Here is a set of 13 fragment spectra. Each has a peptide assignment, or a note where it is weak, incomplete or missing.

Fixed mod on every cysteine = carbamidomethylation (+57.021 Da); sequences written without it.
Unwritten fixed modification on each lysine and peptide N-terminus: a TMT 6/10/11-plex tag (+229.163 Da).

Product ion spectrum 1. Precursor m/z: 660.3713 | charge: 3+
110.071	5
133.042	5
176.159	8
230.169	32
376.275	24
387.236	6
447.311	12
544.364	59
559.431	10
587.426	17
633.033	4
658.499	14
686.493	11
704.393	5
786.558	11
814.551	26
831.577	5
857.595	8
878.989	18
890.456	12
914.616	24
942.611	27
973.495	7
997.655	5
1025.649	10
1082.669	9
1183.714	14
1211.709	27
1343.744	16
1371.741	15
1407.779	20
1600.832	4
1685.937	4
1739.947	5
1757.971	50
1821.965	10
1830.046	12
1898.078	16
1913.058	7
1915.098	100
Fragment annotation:
133.042 C(cam) immonium
230.169 cleaved tag
376.275 y1
447.311 y2
544.364 y3
559.431 a1
587.426 b1
658.499 a2
686.493 b2
704.393 y4
786.558 a3
814.551 b3
890.456 y6
914.616 a4
942.611 b4
973.495 y7-64
1025.649 b5-64
1082.669 b6-64
1211.709 b7-64
1371.741 b8-64
ID: KVQQM(ox)GECPAK
Certainty: very high
Modified residues: oxidation on M5
Theoretical neutral mass: 1978.0948 Da
Share of listed intensity explained: 53%
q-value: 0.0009
Organism: Nematostella vectensis
Peptide ends: one end was not made by the enzyme

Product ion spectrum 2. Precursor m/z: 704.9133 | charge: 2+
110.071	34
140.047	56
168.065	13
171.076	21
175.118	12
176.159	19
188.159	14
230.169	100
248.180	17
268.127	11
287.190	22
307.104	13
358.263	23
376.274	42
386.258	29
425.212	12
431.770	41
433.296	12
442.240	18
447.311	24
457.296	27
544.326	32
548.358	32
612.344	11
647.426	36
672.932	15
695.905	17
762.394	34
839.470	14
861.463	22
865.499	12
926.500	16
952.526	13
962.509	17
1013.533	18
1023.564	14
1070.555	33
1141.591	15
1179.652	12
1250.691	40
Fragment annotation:
230.169 cleaved tag
287.190 b1
358.263 a2
376.274 y1
386.258 b2
447.311 y2
457.296 b3
544.326 b4
548.358 y3
647.426 y4
695.905 p-18^2+
762.394 b5
861.463 b6
865.499 y5
952.526 y6
962.509 b7
1023.564 y7
ID: GVASW(diox)VTAK
Certainty: high
Modified residues: dioxidation on W5
Theoretical neutral mass: 1407.8128 Da
Share of listed intensity explained: 51%
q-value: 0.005
Organism: Nematostella vectensis

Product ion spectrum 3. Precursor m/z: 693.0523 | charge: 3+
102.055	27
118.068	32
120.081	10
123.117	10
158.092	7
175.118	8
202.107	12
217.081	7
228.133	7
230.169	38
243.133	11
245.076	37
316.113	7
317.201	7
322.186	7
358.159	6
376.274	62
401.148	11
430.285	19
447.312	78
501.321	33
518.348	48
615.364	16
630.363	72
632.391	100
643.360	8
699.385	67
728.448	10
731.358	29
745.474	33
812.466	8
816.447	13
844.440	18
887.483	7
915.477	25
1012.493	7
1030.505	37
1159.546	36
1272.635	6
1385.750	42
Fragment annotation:
102.055 E immonium
217.081 int DE-28
228.133 int IN
230.169 cleaved tag
243.133 int EL
245.076 int DE
316.113 int ADE
317.201 b1
358.159 int DEL
376.274 y1
430.285 b2
447.312 y2
501.321 b3
518.348 y3
615.364 y4-17
630.363 b4
632.391 y4
728.448 y5-17
745.474 y5
ID: SIAECLADELINAAK with an M+1 precursor
Certainty: very high
Modified residues: only the fixed ones
Theoretical neutral mass: 2075.1338 Da
Share of listed intensity explained: 61%
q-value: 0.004
Organism: Nematostella vectensis

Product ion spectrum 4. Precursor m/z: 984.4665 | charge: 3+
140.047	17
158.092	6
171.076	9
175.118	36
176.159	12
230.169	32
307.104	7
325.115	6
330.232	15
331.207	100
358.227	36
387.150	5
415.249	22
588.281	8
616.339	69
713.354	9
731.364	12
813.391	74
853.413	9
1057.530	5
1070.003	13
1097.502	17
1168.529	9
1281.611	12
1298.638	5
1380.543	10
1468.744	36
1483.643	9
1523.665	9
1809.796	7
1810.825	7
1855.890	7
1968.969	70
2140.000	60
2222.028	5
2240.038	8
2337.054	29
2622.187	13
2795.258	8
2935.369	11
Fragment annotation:
158.092 y1-17
171.076 int GP(ox)
175.118 y1
230.169 cleaved tag
330.232 a1
331.207 y3
358.227 b1
387.150 int P(ox)GTD
415.249 b2
616.339 y6
713.354 y7-18
731.364 y7
813.391 b6
1057.530 y10
1070.003 y22^2+
1097.502 b9
1168.529 b22^2+
1281.611 y13-17
1298.638 y13
1468.744 y15
1483.643 b13
ID: QGP(ox)P(ox)GDP(ox)GNP(ox)GTDGLP(ox)GAP(ox)GRDGIDGVR
Certainty: low

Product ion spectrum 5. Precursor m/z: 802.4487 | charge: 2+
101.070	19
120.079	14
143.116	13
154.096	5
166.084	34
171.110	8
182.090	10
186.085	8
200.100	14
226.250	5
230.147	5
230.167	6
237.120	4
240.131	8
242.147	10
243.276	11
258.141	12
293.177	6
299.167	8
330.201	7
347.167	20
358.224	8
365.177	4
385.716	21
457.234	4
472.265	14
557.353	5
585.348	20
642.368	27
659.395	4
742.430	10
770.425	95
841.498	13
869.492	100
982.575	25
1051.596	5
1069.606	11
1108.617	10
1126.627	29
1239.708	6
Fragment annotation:
101.070 Q immonium
120.079 F immonium
143.116 int LG-28
166.084 y1
171.110 int LG
186.085 int GQ
200.100 int QA
230.167 cleaved tag
237.120 y2
240.131 int ISG-18
242.147 int IQ
258.141 int ISG
299.167 int LGQ
347.167 y3-18
358.224 b1
365.177 y3
472.265 b2
557.353 a3
585.348 b3
642.368 b4
742.430 a5
770.425 b5
841.498 a6
869.492 b6
982.575 b7
1051.596 b8-18
1069.606 b8
1108.617 b9-18
1126.627 b9
1239.708 b10
ID: QNLGQVISGIQAF
Certainty: very high
Modified residues: only the fixed ones
Theoretical neutral mass: 1602.8932 Da
Share of listed intensity explained: 88%
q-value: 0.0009
Organism: Nematostella vectensis
Peptide ends: one end was not made by the enzyme

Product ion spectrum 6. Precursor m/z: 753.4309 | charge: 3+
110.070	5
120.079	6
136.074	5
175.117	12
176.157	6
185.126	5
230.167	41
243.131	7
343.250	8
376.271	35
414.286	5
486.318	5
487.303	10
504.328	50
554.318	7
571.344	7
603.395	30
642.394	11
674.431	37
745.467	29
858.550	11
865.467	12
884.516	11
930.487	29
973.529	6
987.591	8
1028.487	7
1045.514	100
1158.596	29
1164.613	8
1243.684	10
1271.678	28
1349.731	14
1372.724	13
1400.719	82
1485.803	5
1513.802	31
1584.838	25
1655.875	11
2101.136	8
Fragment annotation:
120.079 F immonium
185.126 int LA
230.167 cleaved tag
243.131 int IE
376.271 y1
486.318 y2-18
487.303 y2-17
504.328 y2
554.318 b3-17
571.344 b3
603.395 y3
674.431 y4
745.467 y5
858.550 y6
930.487 b6
987.591 y7
1028.487 b7-17
1045.514 b7
1158.596 b8
1243.684 a9
1271.678 b9
1372.724 a10
1400.719 b10
1485.803 a11
1513.802 b11
1584.838 b12
1655.875 b13
ID: NARPFDDIIELAAVQK
Certainty: very high
Modified residues: only the fixed ones
Theoretical neutral mass: 2257.2836 Da
Share of listed intensity explained: 86%
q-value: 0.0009
Organism: Nematostella vectensis
Peptide ends: one end was not made by the enzyme

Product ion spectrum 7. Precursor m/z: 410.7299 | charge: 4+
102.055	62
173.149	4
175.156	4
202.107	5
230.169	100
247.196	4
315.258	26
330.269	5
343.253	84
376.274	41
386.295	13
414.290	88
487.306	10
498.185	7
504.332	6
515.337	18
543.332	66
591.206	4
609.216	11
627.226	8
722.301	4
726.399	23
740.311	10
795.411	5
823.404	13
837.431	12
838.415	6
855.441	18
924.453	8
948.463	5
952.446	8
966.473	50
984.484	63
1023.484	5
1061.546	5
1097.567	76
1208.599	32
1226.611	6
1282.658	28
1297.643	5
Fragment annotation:
102.055 E immonium
230.169 cleaved tag
315.258 a1
343.253 b1
376.274 y1
386.295 a2
414.290 b2
487.306 y2-17
504.332 y2
515.337 a3
543.332 b3
837.431 y5-18
838.415 y5-17
855.441 y5
924.453 a6
952.446 b6
966.473 y6-18
984.484 y6
1023.484 b7
1097.567 y7
1208.599 y8-18
1226.611 y8
1297.643 y9
ID: LAELEEALQK, carrying a calcium ion in place of two protons (+37.947 Da) at an undetermined site
Certainty: high
Organism: Homo sapiens

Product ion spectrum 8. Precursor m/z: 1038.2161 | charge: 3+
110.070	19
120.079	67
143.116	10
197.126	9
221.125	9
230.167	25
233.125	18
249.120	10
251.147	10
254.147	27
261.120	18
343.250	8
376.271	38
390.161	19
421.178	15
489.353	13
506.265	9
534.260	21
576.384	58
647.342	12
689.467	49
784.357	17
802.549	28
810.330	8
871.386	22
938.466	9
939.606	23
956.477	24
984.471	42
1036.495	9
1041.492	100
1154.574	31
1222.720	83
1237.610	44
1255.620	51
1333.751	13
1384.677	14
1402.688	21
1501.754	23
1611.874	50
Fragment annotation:
110.070 H immonium
120.079 F immonium
197.126 int VP
221.125 int TF-28
230.167 cleaved tag
233.125 int PY-28
249.120 int TF
251.147 int HL
261.120 int PY
343.250 b1
376.271 y1
390.161 int PYE
421.178 int PGEH
489.353 y2
534.260 int PGEHL
576.384 y3
647.342 int PGEHLI
689.467 y4
784.357 b5
802.549 y5
871.386 b6
939.606 y6
956.477 a7
984.471 b7
1041.492 b8
1154.574 b9
1222.720 y9
1237.610 b10-18
1255.620 b10
1333.751 y10-18
1384.677 b11-18
1402.688 b11
1501.754 b12
1611.874 y12
ID: INDDD(-h2o)SLGITFVPYEPGEHLISIK
Certainty: very low
Not ruled out: IND(-h2o)DDSLGITFVPYEPGEHLISIK, very low; INDD(-h2o)DSLGITFVPYEPGEHLISIK, very low
The fragments leave the site open.
Organism: Nematostella vectensis

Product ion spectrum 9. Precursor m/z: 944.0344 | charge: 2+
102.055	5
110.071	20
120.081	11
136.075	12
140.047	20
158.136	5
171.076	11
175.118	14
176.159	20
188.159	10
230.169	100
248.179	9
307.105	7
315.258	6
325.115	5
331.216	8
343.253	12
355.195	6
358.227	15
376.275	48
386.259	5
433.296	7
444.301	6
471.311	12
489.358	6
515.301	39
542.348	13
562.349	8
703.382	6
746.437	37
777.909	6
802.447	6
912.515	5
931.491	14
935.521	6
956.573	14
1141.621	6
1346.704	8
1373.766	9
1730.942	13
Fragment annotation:
102.055 E immonium
230.169 cleaved tag
315.258 a1
343.253 b1
376.275 y1
515.301 b3
562.349 y2
703.382 b5
746.437 y4
802.447 b6
931.491 b7
935.521 p-17^2+
956.573 y6
1141.621 b9
ID: LGN(deam)STVEPLPSWK
Certainty: very high
Modified residues: deamidation on N3
Theoretical neutral mass: 1886.0555 Da
Share of listed intensity explained: 54%
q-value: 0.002
Organism: Nematostella vectensis

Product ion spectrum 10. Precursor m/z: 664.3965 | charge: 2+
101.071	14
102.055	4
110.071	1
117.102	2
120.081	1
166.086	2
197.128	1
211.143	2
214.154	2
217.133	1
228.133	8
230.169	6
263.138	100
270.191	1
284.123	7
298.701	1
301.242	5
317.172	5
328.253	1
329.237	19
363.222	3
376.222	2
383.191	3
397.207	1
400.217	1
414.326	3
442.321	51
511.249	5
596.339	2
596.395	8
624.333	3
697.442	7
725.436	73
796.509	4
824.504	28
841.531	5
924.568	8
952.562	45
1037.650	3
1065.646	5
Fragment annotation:
101.071 Q immonium
102.055 E immonium
120.081 F immonium
166.086 y1
211.143 int LP
228.133 int VQ
230.169 cleaved tag
263.138 y2
284.123 int PGE
301.242 a1
329.237 b1
376.222 y3
383.191 int PGEV
397.207 int LPGE
414.326 a2
442.321 b2
511.249 int PGEVQ
596.395 b4
624.333 int PGEVQI
697.442 a5
725.436 b5
796.509 a6
824.504 b6
924.568 a7
952.562 b7
1037.650 a8
1065.646 b8
ID: VLPGEVQIPF
Certainty: very high
Modified residues: only the fixed ones
Theoretical neutral mass: 1326.7750 Da
Share of listed intensity explained: 94%
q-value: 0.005
Organism: Nematostella vectensis
Peptide ends: one end was not made by the enzyme

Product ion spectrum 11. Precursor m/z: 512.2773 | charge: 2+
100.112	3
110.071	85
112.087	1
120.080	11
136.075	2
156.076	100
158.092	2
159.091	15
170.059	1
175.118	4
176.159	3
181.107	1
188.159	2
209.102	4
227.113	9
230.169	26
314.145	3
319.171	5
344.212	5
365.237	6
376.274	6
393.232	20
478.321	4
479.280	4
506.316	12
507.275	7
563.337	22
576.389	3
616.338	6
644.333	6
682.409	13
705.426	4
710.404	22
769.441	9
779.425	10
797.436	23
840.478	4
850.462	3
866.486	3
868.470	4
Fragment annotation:
110.071 H immonium
120.080 F immonium
136.075 Y immonium
156.076 y1
209.102 y2-18
227.113 y2
230.169 cleaved tag
314.145 y3
365.237 a1
393.232 b1
478.321 a2
506.316 b2
563.337 b3
682.409 a4
710.404 b4
769.441 a5
779.425 b5-18
797.436 b5
840.478 a6
850.462 b6-18
868.470 b6
ID: YIGFSAH
Certainty: very high
Modified residues: only the fixed ones
Theoretical neutral mass: 1022.5388 Da
Share of listed intensity explained: 83%
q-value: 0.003
Peptide ends: one end was not made by the enzyme

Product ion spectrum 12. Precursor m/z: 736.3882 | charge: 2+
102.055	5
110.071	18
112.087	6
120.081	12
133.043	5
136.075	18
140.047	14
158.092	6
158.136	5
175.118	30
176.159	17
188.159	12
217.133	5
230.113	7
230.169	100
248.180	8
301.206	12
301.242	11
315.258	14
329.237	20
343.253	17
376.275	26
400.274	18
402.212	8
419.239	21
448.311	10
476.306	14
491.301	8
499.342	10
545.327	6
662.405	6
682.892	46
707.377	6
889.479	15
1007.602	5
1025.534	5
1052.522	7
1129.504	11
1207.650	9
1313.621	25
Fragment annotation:
102.055 E immonium
112.087 R-17 immonium
120.081 F immonium
133.043 C(cam) immonium
136.075 Y immonium
158.092 y1-17
175.118 y1
230.169 cleaved tag
315.258 a1
343.253 b1
400.274 b2
402.212 y3-17
419.239 y3
499.342 b3
662.405 b4
1052.522 b7
ID: LGVYCTEPFR with an M+1 precursor
Certainty: very high
Modified residues: only the fixed ones
Theoretical neutral mass: 1469.7540 Da
Share of listed intensity explained: 48%
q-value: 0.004

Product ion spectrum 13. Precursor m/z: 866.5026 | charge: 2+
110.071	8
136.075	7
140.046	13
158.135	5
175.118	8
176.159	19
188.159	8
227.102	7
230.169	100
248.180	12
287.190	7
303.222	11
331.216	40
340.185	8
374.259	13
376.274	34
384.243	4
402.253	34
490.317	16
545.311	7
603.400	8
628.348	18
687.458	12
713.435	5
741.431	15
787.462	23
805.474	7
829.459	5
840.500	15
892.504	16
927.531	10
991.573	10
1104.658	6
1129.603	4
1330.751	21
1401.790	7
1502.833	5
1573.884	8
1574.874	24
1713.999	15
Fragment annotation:
227.102 int PE
230.169 cleaved tag
303.222 a1
331.216 b1
340.185 int PEI
374.259 a2
376.274 y1
384.243 b2-18
402.253 b2
490.317 y2
603.400 y3
628.348 b4
713.435 a5
741.431 b5
787.462 y4-18
805.474 y4
840.500 b6
892.504 y5
927.531 b7
991.573 y6
1104.658 y7
1129.603 b8
1330.751 y9
1401.790 y10
ID: TAPEIVSW(ox)LNK
Certainty: high
Modified residues: oxidation on W8
Theoretical neutral mass: 1730.9973 Da
Share of listed intensity explained: 72%
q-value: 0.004
Organism: Nematostella vectensis

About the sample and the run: In terms of species, the sample is from Nematostella vectensis. Digestion was done with trypsin. The instrument was Q Exactive.